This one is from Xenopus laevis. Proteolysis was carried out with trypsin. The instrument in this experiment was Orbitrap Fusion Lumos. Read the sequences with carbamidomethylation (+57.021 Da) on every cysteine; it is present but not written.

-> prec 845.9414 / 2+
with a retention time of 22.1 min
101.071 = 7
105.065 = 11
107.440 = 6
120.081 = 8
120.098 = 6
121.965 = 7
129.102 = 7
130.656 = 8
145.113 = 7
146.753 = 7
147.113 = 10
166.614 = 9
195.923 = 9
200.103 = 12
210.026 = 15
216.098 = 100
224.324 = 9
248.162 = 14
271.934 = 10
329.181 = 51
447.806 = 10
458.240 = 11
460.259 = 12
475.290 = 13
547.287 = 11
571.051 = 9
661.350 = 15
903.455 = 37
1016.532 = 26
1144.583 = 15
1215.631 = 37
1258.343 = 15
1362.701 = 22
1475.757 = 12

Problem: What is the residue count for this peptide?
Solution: Length: 15 residues.

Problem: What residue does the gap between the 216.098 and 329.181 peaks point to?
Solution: Observed difference: 113.083. Matching residue: leucine or isoleucine (L/I). Residue mass: 113.084.

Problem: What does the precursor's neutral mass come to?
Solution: In daltons, 1689.868, from (m/z − 1.00728) × 2.

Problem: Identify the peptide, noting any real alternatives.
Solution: SQLFAQLNQGENITK (confidence 99%)

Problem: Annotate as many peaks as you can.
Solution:
mz,ion
101.07,Q immonium
120.08,F immonium
129.10,y1-H2O
147.11,y1
200.10,int AQ
216.10,b2
248.16,y2
329.18,b3
458.24,b4-H2O
475.29,y4
547.29,b5
661.35,y6
903.46,y8
1016.53,y9
1144.58,y10
1215.63,y11
1362.70,y12
1475.76,y13

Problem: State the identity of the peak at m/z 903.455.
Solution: m/z 903.455 corresponds to y8, i.e. the last 8 residues (NQGENITK), charge 1+.

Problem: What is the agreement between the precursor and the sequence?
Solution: The m/z calculates to 845.9416, so the error is -0.2 ppm.

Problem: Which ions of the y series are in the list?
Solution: y1, y2, y4, y6, y8, y9, y10, y11, y12 and y13.

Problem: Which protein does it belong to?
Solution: Adenylyl cyclase-associated protein 1 (cap1.L, Q6DE60), residues 253 to 267; the same sequence is also encoded elsewhere (other genes: 3).